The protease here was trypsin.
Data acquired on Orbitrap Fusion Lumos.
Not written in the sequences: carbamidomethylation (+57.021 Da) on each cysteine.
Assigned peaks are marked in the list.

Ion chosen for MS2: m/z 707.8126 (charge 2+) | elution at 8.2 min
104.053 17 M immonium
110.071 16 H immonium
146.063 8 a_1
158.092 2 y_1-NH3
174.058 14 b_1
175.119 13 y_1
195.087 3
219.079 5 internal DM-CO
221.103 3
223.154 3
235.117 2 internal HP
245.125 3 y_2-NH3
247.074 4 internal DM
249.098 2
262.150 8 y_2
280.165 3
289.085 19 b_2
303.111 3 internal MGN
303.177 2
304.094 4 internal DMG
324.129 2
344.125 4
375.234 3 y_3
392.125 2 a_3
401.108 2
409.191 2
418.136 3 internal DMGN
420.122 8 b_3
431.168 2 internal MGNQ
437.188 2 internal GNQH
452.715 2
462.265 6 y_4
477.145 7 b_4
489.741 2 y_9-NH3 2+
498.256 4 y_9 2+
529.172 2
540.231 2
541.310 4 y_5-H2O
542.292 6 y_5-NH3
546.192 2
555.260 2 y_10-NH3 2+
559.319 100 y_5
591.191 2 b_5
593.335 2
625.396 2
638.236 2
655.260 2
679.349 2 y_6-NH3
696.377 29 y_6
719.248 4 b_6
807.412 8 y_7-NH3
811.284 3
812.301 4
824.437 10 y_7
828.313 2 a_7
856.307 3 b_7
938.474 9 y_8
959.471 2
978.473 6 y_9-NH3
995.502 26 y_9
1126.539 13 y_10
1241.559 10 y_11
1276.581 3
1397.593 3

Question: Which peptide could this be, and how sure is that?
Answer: [+42.0106]-MDMGNQHPSISR (very strong)

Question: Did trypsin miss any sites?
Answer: Missed sites: 0.